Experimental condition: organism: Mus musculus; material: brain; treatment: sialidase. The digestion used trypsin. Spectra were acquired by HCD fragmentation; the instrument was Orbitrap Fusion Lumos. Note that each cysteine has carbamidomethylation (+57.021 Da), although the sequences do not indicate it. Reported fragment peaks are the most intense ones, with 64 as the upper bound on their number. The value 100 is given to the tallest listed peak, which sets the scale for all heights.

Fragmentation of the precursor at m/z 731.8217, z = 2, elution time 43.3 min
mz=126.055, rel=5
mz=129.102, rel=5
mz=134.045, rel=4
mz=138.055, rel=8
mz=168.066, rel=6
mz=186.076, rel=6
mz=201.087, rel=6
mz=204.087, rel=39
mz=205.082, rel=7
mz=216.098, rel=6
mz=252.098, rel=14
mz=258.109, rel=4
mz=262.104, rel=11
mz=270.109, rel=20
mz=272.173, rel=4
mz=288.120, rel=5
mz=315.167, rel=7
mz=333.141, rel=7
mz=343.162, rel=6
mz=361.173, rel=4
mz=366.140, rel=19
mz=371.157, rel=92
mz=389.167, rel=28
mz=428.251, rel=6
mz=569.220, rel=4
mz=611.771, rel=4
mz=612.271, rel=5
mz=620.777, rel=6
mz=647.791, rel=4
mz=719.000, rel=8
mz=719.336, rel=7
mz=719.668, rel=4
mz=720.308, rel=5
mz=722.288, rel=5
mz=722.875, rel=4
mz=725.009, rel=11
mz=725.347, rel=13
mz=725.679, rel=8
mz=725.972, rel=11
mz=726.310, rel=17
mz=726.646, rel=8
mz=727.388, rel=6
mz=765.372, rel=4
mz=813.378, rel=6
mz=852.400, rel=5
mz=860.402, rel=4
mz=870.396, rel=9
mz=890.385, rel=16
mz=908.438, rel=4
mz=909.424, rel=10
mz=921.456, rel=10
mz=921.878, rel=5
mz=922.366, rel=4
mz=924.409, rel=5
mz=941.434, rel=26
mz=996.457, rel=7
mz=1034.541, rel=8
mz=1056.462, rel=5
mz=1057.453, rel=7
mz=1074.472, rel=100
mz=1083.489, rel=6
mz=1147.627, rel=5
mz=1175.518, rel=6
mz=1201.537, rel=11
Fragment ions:
134.045	y1
205.082	y2
262.104	y3
333.141	y4
890.385	y10
1074.472	y12
1175.518	y13
201.087	b2
288.120	b3
389.167	b4
1201.537	b13
1056.462	y12-H2O
1057.453	y12-NH3
270.109	b3-H2O
371.157	b4-H2O
361.173	a4
Possible sequences:
* (ac)-ASSTPSPATSSNAGAD (confidence 99%)
Mods: acetylation on the N-terminus; Explained intensity: 46%; Bonds covered: 8 of 15; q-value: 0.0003; Neutral mass: 1461.629 Da; Stretches of unproven order: A1-S2, P5-S6, P7-N12